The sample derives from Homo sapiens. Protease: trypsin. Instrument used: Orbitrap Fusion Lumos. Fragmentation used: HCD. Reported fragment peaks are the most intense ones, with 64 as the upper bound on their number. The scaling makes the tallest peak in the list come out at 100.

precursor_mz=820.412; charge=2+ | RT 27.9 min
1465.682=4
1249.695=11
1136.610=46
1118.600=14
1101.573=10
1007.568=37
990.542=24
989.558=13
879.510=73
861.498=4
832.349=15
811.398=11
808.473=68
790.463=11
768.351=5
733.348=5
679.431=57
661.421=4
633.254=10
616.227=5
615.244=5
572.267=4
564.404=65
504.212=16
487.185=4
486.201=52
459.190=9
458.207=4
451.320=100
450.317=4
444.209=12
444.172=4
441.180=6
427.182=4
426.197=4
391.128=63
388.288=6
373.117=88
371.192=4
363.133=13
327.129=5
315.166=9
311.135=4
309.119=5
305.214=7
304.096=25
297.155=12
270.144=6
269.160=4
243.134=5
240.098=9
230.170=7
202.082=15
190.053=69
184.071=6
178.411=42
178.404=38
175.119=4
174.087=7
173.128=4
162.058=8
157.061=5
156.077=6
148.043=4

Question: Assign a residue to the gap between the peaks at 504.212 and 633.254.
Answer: The gap amounts to 129.042; the matching residue is glutamate (E) at residue mass 129.043.

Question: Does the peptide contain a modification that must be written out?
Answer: Yes. Reportable: acetylation on the N-terminus, oxidation on M1 and a TMTpro tag on K11.

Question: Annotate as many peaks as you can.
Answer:
162.06,a1
174.09,internal NS-CO
184.07,internal NS-H2O
190.05,b1
202.08,internal NS
240.10,b2-CH4SO
243.13,internal LE
297.16,internal NSL-H2O
304.10,b2
305.21,tag ion
315.17,internal NSL
327.13,b3-CH4SO
363.13,a3
371.19,internal LEQ
373.12,b3-H2O
391.13,b3
444.17,internal QAED
444.21,internal NSLE
451.32,y1
486.20,b4-H2O
487.19,b4-NH3
504.21,b4
564.40,y2
615.24,b5-H2O
616.23,b5-NH3
633.25,b5
661.42,y3-H2O
679.43,y3
768.35,b7-CH4SO
790.46,y4-H2O
808.47,y4
832.35,b7
861.50,y5-H2O
879.51,y5
989.56,y6-H2O
990.54,y6-NH3
1007.57,y6
1118.60,y7-H2O
1136.61,y7
1249.70,y8

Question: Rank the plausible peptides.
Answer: [Acetyl]-M[Oxidation]NSLEQAEDLK[TMTpro]
ID confidence: 99%